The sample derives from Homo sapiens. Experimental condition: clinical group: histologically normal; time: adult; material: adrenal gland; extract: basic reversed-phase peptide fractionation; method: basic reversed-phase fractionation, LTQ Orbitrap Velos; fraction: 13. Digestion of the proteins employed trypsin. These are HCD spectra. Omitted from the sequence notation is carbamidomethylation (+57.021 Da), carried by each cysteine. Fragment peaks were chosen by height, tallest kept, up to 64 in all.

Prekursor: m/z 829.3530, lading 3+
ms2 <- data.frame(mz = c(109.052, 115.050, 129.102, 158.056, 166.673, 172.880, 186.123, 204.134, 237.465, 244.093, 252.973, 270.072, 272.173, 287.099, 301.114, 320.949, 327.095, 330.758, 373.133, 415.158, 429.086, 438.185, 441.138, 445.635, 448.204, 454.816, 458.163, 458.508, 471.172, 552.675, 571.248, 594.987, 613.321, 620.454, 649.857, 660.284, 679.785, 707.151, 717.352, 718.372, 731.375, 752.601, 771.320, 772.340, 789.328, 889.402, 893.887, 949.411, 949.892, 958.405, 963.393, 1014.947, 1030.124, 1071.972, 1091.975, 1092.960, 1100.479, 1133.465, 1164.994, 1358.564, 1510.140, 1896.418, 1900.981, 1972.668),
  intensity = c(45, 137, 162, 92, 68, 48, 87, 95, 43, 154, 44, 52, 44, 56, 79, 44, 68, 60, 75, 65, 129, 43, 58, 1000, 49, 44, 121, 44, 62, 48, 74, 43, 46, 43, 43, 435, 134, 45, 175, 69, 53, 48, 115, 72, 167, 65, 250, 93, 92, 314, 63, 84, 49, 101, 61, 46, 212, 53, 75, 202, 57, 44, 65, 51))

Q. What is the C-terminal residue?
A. Lysine [K].

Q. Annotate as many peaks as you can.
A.
204.134	y2
448.204	y4
660.284	y6
789.328	y7
1358.564	y12
679.785	y12^2
772.340	y14^2
893.887	y16^2
958.405	y17^2
1014.947	y18^2
1071.972	y19^2
1100.479	y20^2
1164.994	y21^2
158.056	b1
287.099	b2
458.163	b4
571.248	b5
129.102	y1-18
186.123	y2-18
771.320	y7-18
949.411	y17-18^2
949.892	y17-17^2
1091.975	y20-17^2
270.072	b2-17
327.095	b3-17
441.138	b4-17
244.093	int EN
301.114	int EGN
373.133	int ENE
471.172	int PEDE

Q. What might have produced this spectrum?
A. (carb)-NEGNLENEGKPEDEVEPDDEGK
Certainty: confident

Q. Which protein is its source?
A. Transcription elongation factor A protein-like 3 (TCEAL3, Q969E4), residues 8 to 29 (other genes whose proteins hold it: 1).

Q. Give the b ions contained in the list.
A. b1, b2, b4 and b5.